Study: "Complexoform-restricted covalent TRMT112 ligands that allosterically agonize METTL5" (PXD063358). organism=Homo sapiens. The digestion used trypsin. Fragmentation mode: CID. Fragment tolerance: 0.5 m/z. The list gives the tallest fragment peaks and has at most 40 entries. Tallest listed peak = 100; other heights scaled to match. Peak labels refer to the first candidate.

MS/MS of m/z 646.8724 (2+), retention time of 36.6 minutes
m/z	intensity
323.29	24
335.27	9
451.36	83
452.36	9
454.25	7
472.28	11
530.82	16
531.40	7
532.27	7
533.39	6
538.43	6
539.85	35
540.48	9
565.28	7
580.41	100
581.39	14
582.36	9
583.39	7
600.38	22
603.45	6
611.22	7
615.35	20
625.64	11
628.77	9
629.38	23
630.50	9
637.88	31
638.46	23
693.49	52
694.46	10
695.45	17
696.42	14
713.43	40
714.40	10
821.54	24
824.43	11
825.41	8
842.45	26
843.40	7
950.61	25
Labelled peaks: 451.36 = y1 +K[+304.2071] | 580.41 = y2 +E | 693.49 = y3 +L | 821.54 = y4 +Q | 950.61 = y5 +E | 539.85 = y6 2+ +Q | 472.28 = b4 | 600.38 = b5 +Q | 713.43 = b6 +L | 842.45 = b7 +E | 454.25 = b4-H2O | 695.45 = b6-H2O | 824.43 = b7-H2O | 637.88 = prec-H2O 2+ | 452.36 = y1 isotope | 581.39 = y2 isotope | 694.46 = y3 isotope | 714.40 = b6 isotope | 843.40 = b7 isotope
Rank 1: TLQEQLEK[+304.2071] (0.99)
Formula: C50[13C]7H98N12[15N]2O19
Calculated monoisotopic mass: 1291.7308 Da
Precursor error: -0.4 ppm
Matched intensity: 69%
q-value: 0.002
Protein match: Pinin (PNN, Q9H307)
Location: 7-14
Neutral mass: 1291.730 Da
Order not fixed by the main ion series: T1-L2